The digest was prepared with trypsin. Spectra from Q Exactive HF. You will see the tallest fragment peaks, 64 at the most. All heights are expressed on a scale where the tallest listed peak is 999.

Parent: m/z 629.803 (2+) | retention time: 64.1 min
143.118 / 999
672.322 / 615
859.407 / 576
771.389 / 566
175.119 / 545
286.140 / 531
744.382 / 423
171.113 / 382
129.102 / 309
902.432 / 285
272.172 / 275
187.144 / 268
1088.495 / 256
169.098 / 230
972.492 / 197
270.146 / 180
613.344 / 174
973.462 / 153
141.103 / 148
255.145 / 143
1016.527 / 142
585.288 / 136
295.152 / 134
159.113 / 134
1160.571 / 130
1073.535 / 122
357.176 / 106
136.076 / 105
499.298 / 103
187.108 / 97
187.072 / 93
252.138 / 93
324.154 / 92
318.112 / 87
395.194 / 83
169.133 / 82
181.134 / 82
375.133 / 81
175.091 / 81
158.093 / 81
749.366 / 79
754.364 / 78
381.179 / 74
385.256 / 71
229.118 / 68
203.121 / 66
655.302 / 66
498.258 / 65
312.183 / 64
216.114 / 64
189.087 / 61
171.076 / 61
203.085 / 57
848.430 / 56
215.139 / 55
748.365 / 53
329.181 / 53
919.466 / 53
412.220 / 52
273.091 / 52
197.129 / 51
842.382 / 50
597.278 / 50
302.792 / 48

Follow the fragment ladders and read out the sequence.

The precursor ion (m/z 629.803, charge 2+) has a neutral mass of 1257.591 Da.

In the y series, reading runs from the C-terminus and begins at water plus a proton (19.018):
y1 175.119: +156.101 = R
y3 498.258: +323.139 = tentatively H + W, order unknown
y4 585.288: +87.030 = S
y5 672.322: +87.034 = S
y6 771.389: +99.067 = V
y7 902.432: +131.043 = M
y8 973.462: +71.030 = A
y9 1088.495: +115.033 = D
From the final y ion to the whole peptide (MH+): 170.10 = tentatively A + V, or G + L/I, order unknown

In the b series, reading runs from the N-terminus and begins at a proton (1.007):
b2 171.113: +170.106 = tentatively A + V, or G + L/I, order unknown
b3 286.140: +115.027 = D
b4 357.176: +71.036 = A

Partial sequence: {170.106}DAMVSS{323.139}R.

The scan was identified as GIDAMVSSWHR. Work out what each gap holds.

170.106 Da is GI, whose residues add up to 170.106.
323.139 Da is WH, whose residues add up to 323.138.
Calculated mass 1257.592 Da; observed 1257.591 Da.

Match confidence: confident
Explained peaks: 143.12 a2; 158.09 y1-17; 171.11 b2; 175.09 int. AM-28; 175.12 y1; 187.07 int. DA; 203.09 int. AM; 229.12 int. ID; 286.14 b3; 295.15 y2-17; 318.11 int. DAM; 329.18 a4; 357.18 b4; 498.26 y3; 585.29 y4; 672.32 y5; 754.36 y6-17; 771.39 y6; 902.43 y7; 973.46 y8; 1088.50 y9
Likely interfering peptide: VSTLDMNNLPR/2 at m/z 630.32, with 187.11 b2; 272.17 y2; 385.26 y3; 499.30 y4; 613.34 y5; 744.38 y6; 859.41 y7; 972.49 y8; 1073.54 y9; 1160.57 y10